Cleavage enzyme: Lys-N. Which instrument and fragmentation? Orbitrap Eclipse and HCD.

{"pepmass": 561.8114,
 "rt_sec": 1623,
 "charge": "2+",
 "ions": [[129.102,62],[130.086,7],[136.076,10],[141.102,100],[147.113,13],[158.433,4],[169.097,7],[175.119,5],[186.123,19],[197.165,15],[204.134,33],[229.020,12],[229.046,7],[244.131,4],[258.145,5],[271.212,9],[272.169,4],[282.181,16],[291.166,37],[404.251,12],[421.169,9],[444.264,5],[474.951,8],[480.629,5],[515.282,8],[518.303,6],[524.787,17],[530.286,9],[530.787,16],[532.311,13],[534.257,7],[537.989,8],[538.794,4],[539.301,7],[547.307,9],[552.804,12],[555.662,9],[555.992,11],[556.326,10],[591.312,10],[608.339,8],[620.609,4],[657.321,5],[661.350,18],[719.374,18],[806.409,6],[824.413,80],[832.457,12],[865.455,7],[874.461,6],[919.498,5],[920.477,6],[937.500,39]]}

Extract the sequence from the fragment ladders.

The precursor has m/z 561.8114 and charge 2+, which gives a neutral mass of 1121.608 Da.

y ions in order from the C-terminus, measured from water plus a proton (19.018):
y1 147.113: +128.095 = K
y2 204.134: +57.021 = G
y3 291.166: +87.032 = S
y4 404.251: +113.085 = L/I
y5 532.311: +128.060 = Q
y6 661.350: +129.039 = E
y7 824.413: +163.063 = Y
y8 937.500: +113.087 = L/I
From the last y ion to the whole peptide (MH+): 185.12 = K with the terminal +57.02

b ions: N-terminus first, starting mass one proton (1.007):
b1 186.123: +185.116 = K with the terminal +57.02
b? 591.312: +405.189 = an unassigned stretch
b? 719.374: +128.062 = Q
b? 832.457: +113.083 = L/I
b? 919.498: +87.041 = S
Gap between the last b ion and the whole peptide (MH+, less water): 185.11 = possibly G + K

The matching peptide is (cam)-KLYEQLSGK; 1121.608 Da is its calculated mass. The steps do not tell L from I, so the letters chosen there are not shown by the ladders.

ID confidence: strong, 85%
Alternative assignments: K(cam)LYEQLSGK (very weak, 5%)
Peak labels, assuming the first:
129.102  y1-H2O
130.086  y1-NH3
136.076  immonium Y
147.113  y1
186.123  b1
204.134  y2
258.145  y5-NH3(2+)
271.212  a2
282.181  b2-NH3
291.166  y3
404.251  y4
421.169  int(YEQ)
444.264  b3-H2O
515.282  y5-NH3
532.311  y5
534.257  int(LYEQ)
552.804  precursor-H2O(2+)
591.312  b4
661.350  y6
719.374  b5
806.409  y7-H2O
824.413  y7
832.457  b6
919.498  b7
920.477  y8-NH3
937.500  y8